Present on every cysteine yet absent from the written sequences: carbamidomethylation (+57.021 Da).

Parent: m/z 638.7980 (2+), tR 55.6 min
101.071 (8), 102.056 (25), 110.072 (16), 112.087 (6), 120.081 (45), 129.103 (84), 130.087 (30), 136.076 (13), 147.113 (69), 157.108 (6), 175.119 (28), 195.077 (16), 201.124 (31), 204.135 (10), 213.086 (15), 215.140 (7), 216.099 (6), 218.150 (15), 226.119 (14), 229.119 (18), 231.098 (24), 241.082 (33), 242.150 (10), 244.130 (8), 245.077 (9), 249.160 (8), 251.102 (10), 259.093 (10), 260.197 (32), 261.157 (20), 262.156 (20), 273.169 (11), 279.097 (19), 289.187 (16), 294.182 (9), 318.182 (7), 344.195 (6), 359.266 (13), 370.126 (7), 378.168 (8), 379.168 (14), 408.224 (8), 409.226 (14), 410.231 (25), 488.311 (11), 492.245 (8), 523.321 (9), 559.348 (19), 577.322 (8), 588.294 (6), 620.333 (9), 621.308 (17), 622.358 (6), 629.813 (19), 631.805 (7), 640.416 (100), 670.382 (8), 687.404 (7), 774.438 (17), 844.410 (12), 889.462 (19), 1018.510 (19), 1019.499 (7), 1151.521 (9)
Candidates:
1. EEEDSQAEVLK (confidence 0.99)
PTMs: none
Precursor error: -1.2 ppm
Intensity explained: 39%
Bonds covered: 9 of 10
Protein: Protein phosphatase 1 regulatory subunit 1B (PPP1R1B, Q9UD71)
Residues the ladder does not order: none
Peak annotations: imm(Q) = 101.071, a1 = 102.056, y1-H2O = 129.103, y1-NH3 = 130.087, y1 = 147.113, a2 = 231.098, b2-H2O = 241.082, b2 = 259.093, y2 = 260.197, y3 = 359.266, b3-H2O = 370.126, y4 = 488.311, y5 = 559.348, y6-NH3 = 670.382, y6 = 687.404, y7 = 774.438, y8 = 889.462, y9 = 1018.510

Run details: The analysed material came from Homo sapiens. Recorded for this sample: material: cell line; strain: SKOV3IP1. Fragmentation mode: HCD.